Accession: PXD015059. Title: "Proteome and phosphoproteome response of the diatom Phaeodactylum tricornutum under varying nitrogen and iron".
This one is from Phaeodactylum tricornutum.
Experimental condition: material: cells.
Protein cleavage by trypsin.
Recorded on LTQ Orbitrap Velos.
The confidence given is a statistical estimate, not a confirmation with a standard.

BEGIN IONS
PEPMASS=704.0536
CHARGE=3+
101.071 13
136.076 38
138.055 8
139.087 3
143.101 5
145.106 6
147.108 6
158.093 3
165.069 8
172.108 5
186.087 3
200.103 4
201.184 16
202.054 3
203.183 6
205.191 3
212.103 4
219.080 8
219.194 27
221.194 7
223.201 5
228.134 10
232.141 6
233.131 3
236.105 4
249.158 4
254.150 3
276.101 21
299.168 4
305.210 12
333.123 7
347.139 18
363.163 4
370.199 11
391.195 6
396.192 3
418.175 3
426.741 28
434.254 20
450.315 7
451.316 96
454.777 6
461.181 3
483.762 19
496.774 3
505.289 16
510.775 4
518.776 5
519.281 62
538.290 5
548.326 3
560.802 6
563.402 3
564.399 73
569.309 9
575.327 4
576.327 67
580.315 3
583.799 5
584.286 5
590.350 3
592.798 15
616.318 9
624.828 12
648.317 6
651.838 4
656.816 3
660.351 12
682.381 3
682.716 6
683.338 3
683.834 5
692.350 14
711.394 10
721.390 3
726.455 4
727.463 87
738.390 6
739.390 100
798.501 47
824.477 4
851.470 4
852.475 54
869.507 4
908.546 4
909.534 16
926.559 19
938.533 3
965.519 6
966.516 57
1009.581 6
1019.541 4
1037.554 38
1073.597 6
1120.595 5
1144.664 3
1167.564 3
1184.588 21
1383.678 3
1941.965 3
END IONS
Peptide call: (itraq8)-EAAYLNAM(ox)QAYLK(itraq8), 99%
PTMs: an iTRAQ 8-plex tag on the N-terminus, oxidation on M8 and an iTRAQ 8-plex tag on K13
Precursor mass error: -0.0 ppm
Intensity explained: 67%
Cleavages seen: 12 of 12
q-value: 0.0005
Organism: Phaeodactylum tricornutum
Order not shown by the fragments: none
Ion assignments:
  101.07 Imm-Q
  136.08 Imm-Y
  158.09 int(NA-CO)
  172.11 int(QA-CO)
  186.09 int(NA)
  200.10 int(QA)
  219.08 int(AM(ox))
  228.13 int(LN)
  276.10 int(M(ox)Q)
  299.17 int(LNA)
  305.21 intact tag
  333.12 int(NAM(ox))
  347.14 int(AM(ox)Q)
  363.16 int(QAY)
  391.20 int(YLN)
  418.18 int(AM(ox)QA)
  434.25 b1
  451.32 y1
  461.18 int(NAM(ox)Q)
  505.29 b2
  564.40 y2
  576.33 b3
  682.72 precursor-CH4SO+++
  711.39 a4
  727.46 y3
  739.39 b4
  798.50 y4
  824.48 a5
  852.48 b5
  909.53 y5-NH3
  926.56 y5
  966.52 b6
  1019.54 b7-H2O
  1037.55 b7
  1073.60 y6
  1120.60 b8-CH4SO
  1167.56 b8-NH3
  1184.59 b8
  1383.68 b10